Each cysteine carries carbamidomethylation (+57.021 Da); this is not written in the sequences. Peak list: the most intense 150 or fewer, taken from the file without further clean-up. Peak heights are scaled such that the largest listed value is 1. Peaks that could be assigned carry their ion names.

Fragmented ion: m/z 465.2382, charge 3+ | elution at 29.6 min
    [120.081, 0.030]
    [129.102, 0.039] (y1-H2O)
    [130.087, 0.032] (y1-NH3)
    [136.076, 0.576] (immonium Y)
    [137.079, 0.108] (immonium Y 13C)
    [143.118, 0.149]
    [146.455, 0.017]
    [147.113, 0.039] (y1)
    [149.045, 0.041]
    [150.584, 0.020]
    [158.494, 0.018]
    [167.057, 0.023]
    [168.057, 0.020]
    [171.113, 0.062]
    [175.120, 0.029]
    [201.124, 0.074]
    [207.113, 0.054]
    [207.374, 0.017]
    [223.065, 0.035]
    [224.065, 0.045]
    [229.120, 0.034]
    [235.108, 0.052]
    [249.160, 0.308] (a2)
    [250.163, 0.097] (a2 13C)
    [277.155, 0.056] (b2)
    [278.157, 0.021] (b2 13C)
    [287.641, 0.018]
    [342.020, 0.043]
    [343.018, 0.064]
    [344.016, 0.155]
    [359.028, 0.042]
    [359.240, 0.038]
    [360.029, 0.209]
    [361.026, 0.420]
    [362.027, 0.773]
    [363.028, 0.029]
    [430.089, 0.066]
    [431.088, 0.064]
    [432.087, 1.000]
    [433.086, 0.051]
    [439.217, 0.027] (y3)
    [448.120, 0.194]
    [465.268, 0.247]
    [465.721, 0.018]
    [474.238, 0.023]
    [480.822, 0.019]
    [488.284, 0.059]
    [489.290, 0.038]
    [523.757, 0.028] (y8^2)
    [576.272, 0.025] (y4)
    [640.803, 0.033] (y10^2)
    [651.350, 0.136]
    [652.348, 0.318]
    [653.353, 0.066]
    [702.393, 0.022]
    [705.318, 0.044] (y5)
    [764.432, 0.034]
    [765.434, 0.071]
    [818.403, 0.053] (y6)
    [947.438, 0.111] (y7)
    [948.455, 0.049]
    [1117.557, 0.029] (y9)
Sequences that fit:
1. LYAVELEHYEK - 99%
Formula: C65H96N14O20 | Matched intensity: 25% | Cleavages seen: 9 of 10

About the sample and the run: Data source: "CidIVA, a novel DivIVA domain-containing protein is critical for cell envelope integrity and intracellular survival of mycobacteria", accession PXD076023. Experimental condition: organism: Mycobacterium smegmatis; material: cell lysate immunoprecipitate; treatment: anti-FLAG pull-down; time: 12 h growth. Proteins were proteolysed with trypsin. Which instrument and fragmentation? orbitrap and HCD.